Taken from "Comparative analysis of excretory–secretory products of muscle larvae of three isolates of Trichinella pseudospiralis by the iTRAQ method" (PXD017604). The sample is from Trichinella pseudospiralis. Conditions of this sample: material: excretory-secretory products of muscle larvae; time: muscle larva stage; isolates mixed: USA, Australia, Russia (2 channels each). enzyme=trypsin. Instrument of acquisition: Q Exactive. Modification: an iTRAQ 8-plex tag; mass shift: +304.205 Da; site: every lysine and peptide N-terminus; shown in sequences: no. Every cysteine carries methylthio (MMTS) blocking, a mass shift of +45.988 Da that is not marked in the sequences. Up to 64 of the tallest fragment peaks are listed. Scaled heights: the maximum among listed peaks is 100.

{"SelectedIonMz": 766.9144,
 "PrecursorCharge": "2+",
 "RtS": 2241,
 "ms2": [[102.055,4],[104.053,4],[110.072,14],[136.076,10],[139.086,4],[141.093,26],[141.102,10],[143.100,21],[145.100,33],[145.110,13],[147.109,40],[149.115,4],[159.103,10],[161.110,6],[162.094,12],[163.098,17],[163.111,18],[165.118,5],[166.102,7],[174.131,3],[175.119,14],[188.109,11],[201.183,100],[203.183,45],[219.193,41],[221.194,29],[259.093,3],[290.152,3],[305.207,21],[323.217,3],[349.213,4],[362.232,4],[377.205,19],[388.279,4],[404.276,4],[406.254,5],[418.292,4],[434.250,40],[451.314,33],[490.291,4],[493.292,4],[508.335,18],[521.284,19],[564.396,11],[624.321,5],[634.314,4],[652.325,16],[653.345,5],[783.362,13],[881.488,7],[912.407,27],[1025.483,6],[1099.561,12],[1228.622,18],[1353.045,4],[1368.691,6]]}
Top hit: ESMMEIGK
Confidence: 99%
Other possibilities: nothing close
Chemical formula: C51[13C]14H113N15[15N]2O20S2
Monoisotopic mass: 1531.8200 Da
Bonds covered: 7 of 7
Neutral mass: 1531.814 Da
Residues whose order the peaks leave open: none
Peak labels:
Imm-E: 102.055
Imm-M: 104.053
a1: 406.254
b1: 434.250
y1: 451.314
a2: 493.292
y2: 508.335
b2: 521.284
a3: 624.321
b3-H2O: 634.314
b3: 652.325
b4: 783.362
y5: 881.488
b5: 912.407
b6: 1025.483
y7: 1099.561